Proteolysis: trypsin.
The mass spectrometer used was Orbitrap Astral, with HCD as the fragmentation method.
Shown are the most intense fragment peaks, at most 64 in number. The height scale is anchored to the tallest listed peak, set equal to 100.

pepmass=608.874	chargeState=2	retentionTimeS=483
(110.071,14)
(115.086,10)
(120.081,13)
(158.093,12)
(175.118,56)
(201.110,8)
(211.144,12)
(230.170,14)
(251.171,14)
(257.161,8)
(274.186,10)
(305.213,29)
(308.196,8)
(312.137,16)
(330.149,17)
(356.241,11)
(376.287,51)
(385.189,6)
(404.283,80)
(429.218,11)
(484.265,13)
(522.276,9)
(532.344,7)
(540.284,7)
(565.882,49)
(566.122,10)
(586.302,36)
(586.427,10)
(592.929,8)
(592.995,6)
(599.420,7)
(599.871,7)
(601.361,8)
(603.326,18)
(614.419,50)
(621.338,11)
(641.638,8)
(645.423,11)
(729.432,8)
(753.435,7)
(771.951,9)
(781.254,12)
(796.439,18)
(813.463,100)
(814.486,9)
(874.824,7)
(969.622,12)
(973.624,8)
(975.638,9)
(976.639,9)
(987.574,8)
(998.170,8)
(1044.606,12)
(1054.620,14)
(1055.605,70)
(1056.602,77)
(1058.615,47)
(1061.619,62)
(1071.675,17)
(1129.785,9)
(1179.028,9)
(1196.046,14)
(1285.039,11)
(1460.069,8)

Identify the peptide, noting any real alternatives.
(+304.21)-VPLPMTVR (confidence 95%)

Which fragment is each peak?
y(1)+ at 175.12 | y(2)+ at 274.19 | y(5)+ at 603.33 | y(7)+ at 813.46 | b(1)+ at 404.28 | b(3)+ at 614.42 | y(1)-NH3+ at 158.09 | y(2)-NH3+ at 257.16 | y(5)-NH3+ at 586.30 | y(7)-NH3+ at 796.44 | a(1)+ at 376.29 | a(3)+ at 586.43 | precursor-H2O++ at 599.87 | int PLP at 308.20 | int PMT-H2O at 312.14 | int PMT at 330.15 | int PMTV at 429.22 | int PLPMT at 540.28 | tag ion at 305.21

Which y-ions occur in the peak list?
y1, y2, y5 and y7.

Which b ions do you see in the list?
b1 and b3.

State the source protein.
Phytanoyl-CoA hydroxylase-interacting protein (PHYHIP, Q92561), residues 66 to 73; number of other genes with the same peptide: 1.

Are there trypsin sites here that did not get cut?
None were missed.